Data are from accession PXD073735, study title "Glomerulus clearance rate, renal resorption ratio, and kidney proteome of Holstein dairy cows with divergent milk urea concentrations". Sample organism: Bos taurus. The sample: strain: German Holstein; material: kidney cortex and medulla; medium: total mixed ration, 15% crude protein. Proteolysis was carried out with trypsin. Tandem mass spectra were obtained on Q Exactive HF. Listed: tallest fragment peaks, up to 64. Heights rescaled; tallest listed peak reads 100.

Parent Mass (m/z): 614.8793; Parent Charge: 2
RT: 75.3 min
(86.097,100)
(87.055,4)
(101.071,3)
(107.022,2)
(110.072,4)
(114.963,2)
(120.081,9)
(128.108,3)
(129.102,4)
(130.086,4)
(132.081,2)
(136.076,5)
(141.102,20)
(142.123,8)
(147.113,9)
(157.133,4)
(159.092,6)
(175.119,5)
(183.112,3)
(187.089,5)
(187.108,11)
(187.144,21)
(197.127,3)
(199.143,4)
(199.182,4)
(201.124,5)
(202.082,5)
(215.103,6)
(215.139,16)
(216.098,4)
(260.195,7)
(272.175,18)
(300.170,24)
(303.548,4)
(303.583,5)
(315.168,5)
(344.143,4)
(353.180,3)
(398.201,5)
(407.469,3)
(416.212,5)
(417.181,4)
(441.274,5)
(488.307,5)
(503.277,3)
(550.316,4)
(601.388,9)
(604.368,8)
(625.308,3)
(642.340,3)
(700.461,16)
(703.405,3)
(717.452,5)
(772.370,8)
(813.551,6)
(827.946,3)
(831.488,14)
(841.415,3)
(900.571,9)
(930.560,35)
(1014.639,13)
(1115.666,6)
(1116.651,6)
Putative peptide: ITNSLVLDIIK (near certain, 99%)
Mods: none | Precursor mass error: +0.2 ppm | Intensity explained: 50% | Backbone bonds with an ion: 9 of 10 | Protein: O-phosphoseryl-tRNA(Sec) selenium transferase (SEPSECS, E1BPY3) | Observed mass: 1227.744 Da
Fragment assignments:
* 86.097 = immonium L/I
* 87.055 = immonium N
* 129.102 = y1-H2O
* 130.086 = y1-NH3
* 147.113 = y1
* 183.112 = SL-H2O internal
* 187.144 = a2
* 197.127 = b2-H2O
* 201.124 = SL internal
* 202.082 = NS internal
* 215.139 = b2
* 216.098 = TN internal
* 260.195 = y2
* 315.168 = NSL internal
* 398.201 = b4-H2O
* 416.212 = b4
* 441.274 = LVLD internal
* 488.307 = y4
* 601.388 = y5
* 700.461 = y6
* 813.551 = y7
* 900.571 = y8
* 1014.639 = y9
* 1115.666 = y10
Looks chimeric with: IWVNISLSGIK (2+, m/z 615.37): b2 300.170, y6 604.368, y7 717.452, y8 831.488, y9 930.560